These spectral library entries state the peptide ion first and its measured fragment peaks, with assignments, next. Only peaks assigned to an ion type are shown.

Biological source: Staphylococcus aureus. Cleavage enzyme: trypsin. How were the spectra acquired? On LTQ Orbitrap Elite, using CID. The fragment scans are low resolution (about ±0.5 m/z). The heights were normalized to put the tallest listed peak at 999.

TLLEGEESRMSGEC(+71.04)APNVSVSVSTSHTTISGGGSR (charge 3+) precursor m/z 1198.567
- 520.3   293 = y6
- 835.5   303 = y9
- 965.8   999 = y20²⁺
- 972.5   551 = y10
- 1001.4   210 = y21²⁺
- 1059.6   433 = y11
- 1160.7   301 = y12
- 1174.1   221 = b22²⁺
- 1247.6   842 = y13
- 1248.7   481 = y13 iso1
- 1346.7   162 = y14
- 1380.5   330 = b26²⁺
- 1411.6   172 = y28²⁺
- 1419.8   369 = b13
- 1420.8   372 = b13 iso1
- 1433.8   716 = y15
- 1434.9   780 = y15 iso1
- 1532.8   156 = y16
- 1538.1   519 = b29²⁺
- 1593.8   318 = b14
- 1594.9   230 = b14 iso1
- 1619.9   557 = y17
- 1620.9   368 = y17 iso1
- 1664.9   887 = b15
- 1665.8   914 = b15 iso1
Match confidence: 0.90